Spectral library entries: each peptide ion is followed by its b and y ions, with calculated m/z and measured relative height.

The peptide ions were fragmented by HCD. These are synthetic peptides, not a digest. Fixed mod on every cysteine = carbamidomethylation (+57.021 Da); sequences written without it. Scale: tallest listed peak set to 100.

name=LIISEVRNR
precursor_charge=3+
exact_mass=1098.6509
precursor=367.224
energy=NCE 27
#m/z,relative abundance,assignment
175.119,2.00,y(1)
227.175,5.00,b(2)
272.669,8.00,y(4)^2
380.707,12.00,y(6)^2
437.249,100.00,y(7)^2
493.791,23.00,y(8)^2
760.406,1.00,y(6)

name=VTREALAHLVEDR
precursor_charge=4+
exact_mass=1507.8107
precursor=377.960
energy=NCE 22
#m/z,relative abundance,assignment
175.119,1.00,y(1)
290.146,2.00,y(2)
384.704,3.00,y(6)^2
419.188,3.00,y(3)
420.222,3.00,y(7)^2
436.905,7.00,y(11)^3
439.746,3.00,b(8)^2
470.588,100.00,y(12)^3
476.764,3.00,y(8)^2
496.288,1.00,b(9)^2
518.257,6.00,y(4)
631.341,4.00,y(5)

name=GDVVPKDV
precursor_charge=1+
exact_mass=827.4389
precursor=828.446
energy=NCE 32
#m/z,relative abundance,assignment
272.124,35.01,b(3)
361.208,12.00,y(3)
371.193,6.00,b(4)
458.261,100.00,y(4)
557.329,4.00,y(5)
656.398,1.00,y(6)
711.367,4.00,b(7)

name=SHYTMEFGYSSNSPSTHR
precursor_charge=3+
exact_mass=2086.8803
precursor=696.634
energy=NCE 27
#m/z,relative abundance,assignment
175.119,21.95,y(1)
225.098,78.03,b(2)
299.159,26.83,y(5)^2
312.178,4.88,y(2)
342.675,9.75,y(6)^2
388.162,31.71,b(3)
443.212,9.75,y(8)^2
477.195,7.32,b(8)^2
486.728,26.83,y(9)^2
489.209,7.32,b(4)
568.260,9.75,y(10)^2
596.771,7.32,y(11)^2
597.310,95.12,y(5)
602.242,9.75,b(10)^2
620.250,7.32,b(5)
670.305,7.32,y(12)^2
684.342,41.46,y(6)
734.826,4.88,y(13)^2
746.296,7.32,b(13)^2
749.292,39.01,b(6)
798.385,31.71,y(7)
800.346,24.39,y(14)^2
850.870,41.46,y(15)^2
885.417,48.78,y(8)
896.361,21.95,b(7)
932.402,100.00,y(16)^2
953.382,56.10,b(8)
972.449,56.10,y(9)
1000.931,9.75,y(17)^2
1116.446,21.95,b(9)
1192.534,7.32,y(11)

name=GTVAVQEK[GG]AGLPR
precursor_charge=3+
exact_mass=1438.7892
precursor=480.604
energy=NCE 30
#m/z,relative abundance,assignment
159.076,25.00,b(2)
175.119,9.00,y(1)
258.145,11.00,b(3)
272.172,66.02,y(2)
329.182,14.00,b(4)
378.230,12.00,y(6)^2
385.256,12.00,y(3)
442.277,91.02,y(4)
442.751,6.00,y(7)^2
506.780,21.00,y(8)^2
513.314,100.00,y(5)
556.309,35.01,b(6)
591.833,30.00,y(10)^2
641.367,11.00,y(11)^2
685.352,2.00,b(7)
755.452,30.00,y(6)
884.495,52.98,y(7)
1012.553,33.01,y(8)
1111.622,4.00,y(9)

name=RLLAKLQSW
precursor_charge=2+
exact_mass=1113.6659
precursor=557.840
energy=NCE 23
#m/z,relative abundance,assignment
205.097,12.50,y(1)
292.129,56.93,y(2)
383.277,11.11,b(3)
412.279,41.67,b(7)^2
420.188,16.66,y(3)
454.314,23.61,b(4)
455.795,100.00,b(8)^2
533.272,13.89,y(4)
582.409,40.28,b(5)
695.493,37.50,b(6)
732.404,5.55,y(6)
823.551,55.57,b(7)

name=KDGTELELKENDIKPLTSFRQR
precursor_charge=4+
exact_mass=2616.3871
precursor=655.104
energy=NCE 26
#m/z,relative abundance,assignment
175.119,9.38,y(1)
244.129,9.38,b(2)
492.276,6.25,y(12)^3
502.785,21.88,y(8)^2
535.290,12.50,y(13)^3
566.833,12.50,y(9)^2
572.298,15.62,b(10)^2
577.988,21.88,y(14)^3
615.683,56.25,y(15)^3
623.375,40.62,y(10)^2
629.320,6.25,b(11)^2
644.325,15.62,b(6)
680.888,6.25,y(11)^2
686.833,15.62,b(12)^2
696.392,18.75,y(17)^3
737.910,28.12,y(12)^2
743.375,9.38,b(13)^2
773.368,21.88,b(7)
792.096,40.62,y(20)^3
802.431,37.50,y(13)^2
830.438,100.00,y(21)^3
866.479,12.50,y(14)^2
886.452,18.75,b(8)
923.021,9.38,y(15)^2

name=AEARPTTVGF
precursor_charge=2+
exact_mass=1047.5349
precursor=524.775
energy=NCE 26
#m/z,relative abundance,assignment
166.086,48.00,y(1)
201.087,8.00,b(2)
223.108,77.98,y(2)
322.176,6.00,y(3)
364.190,4.00,b(7)^2
413.725,8.00,b(8)^2
428.225,8.00,b(4)
442.235,13.00,b(9)^2
525.278,30.00,b(5)
621.324,5.00,y(6)
626.326,5.00,b(6)
727.373,34.01,b(7)
777.425,2.00,y(7)
826.442,100.00,b(8)
848.462,15.00,y(8)
883.463,49.00,b(9)

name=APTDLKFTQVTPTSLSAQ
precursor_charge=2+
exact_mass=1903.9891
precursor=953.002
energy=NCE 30
#m/z,relative abundance,assignment
147.076,100.00,y(1)
169.097,6.00,b(2)
218.114,35.01,y(2)
270.145,8.00,b(3)
305.146,17.00,y(3)
385.172,13.00,b(4)
418.230,9.00,y(4)
498.256,18.99,b(5)
505.262,9.00,y(5)
551.301,6.00,b(10)^2
601.824,8.00,b(11)^2
606.309,4.00,y(6)
626.351,11.00,b(6)
650.351,5.00,b(12)^2
700.875,6.00,b(13)^2
703.362,50.98,y(7)
704.378,17.00,y(13)^2
744.391,3.00,b(14)^2
773.419,10.00,b(7)
804.410,21.00,y(8)
874.467,13.00,b(8)
1002.525,11.00,b(9)
1031.537,4.00,y(10)
1101.594,29.00,b(10)
1202.642,58.98,b(11)
1400.742,4.00,b(13)